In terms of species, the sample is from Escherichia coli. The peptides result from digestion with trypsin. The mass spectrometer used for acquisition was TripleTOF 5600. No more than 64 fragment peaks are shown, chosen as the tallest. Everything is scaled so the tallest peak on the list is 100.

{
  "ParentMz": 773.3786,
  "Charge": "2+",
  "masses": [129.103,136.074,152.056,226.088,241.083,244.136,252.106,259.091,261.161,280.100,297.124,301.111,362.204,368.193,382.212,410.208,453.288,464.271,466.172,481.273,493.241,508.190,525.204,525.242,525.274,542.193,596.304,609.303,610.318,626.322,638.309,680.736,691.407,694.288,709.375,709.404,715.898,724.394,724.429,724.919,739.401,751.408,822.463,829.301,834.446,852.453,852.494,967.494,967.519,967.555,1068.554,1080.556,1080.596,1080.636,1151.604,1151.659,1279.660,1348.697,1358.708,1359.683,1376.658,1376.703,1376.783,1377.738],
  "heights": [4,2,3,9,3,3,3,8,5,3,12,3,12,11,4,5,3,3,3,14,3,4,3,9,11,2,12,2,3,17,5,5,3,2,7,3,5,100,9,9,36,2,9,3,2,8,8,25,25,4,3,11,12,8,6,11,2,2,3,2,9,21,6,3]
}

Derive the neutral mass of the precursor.
Neutral mass: 1544.743 Da; formula: (m/z − 1.00728) × 2.

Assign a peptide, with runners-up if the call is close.
VS(ph)QALDILTYTNK (0.99)

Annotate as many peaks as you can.
  129.103 y1-H2O
  136.074 imm. Y
  244.136 y2-NH3
  261.161 y2
  362.204 y3
  368.193 b4-H3PO4
  466.172 b4
  481.273 b5-H3PO4
  525.274 y4
  596.304 b6-H3PO4
  609.303 y5-NH3
  626.322 y5
  694.288 b6
  709.404 b7-H3PO4
  724.394 p-H3PO4(2+)
  739.401 y6
  822.463 b8-H3PO4
  852.494 y7
  967.519 y8
  1080.596 y9
  1151.659 y10
  1348.697 y12-H3PO4

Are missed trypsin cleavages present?
It has none.

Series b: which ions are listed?
b4 and b6.

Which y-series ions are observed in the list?
y2, y3, y4, y5, y6, y7, y8, y9 and y10.

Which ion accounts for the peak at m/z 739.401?
m/z 739.401: y6, the last 6 residues (LTYTNK), charge 1+.